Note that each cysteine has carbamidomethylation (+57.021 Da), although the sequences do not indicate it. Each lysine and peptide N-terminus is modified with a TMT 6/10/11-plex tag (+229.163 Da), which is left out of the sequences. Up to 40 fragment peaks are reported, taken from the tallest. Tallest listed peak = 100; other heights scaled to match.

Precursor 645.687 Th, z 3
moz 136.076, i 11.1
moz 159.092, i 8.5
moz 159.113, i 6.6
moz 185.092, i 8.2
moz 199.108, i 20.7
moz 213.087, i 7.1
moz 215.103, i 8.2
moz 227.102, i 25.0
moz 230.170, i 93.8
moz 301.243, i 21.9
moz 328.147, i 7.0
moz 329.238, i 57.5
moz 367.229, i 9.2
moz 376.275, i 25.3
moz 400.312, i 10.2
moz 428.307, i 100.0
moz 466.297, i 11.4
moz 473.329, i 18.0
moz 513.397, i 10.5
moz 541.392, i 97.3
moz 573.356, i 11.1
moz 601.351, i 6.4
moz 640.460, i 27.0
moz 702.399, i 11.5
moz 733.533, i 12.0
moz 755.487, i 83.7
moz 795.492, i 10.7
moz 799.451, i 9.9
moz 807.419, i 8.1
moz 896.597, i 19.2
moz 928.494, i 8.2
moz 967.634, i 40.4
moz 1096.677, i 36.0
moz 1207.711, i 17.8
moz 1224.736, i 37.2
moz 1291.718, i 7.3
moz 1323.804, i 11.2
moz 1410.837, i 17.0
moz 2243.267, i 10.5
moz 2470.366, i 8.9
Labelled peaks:
159.092 → imm W
230.170 → cleaved tag
367.229 → b1
376.275 → y1
466.297 → b2
473.329 → y2
795.492 → y5
807.419 → b5
First choice: HVPEDFWPPQPK (0.90)
Mods: only the fixed ones | Calculated mass: 1934.0456 Da | Bonds covered: 6 of 11 | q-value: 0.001 | Protein: Protein flightless-1 homolog (FLII, Q13045) | Protein positions: 716-727 | Observed mass: 1934.039 Da | Order not fixed by the main ion series: P3-D5, F6-W7, P8-Q10

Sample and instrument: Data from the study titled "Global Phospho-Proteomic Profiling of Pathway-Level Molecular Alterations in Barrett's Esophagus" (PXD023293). The specimen is from Homo sapiens. Proteolysis: trypsin. Data acquired on Q Exactive HF-X. Peaks come from MaxQuant's processed lists, in which most multiply charged fragments are given as 1+.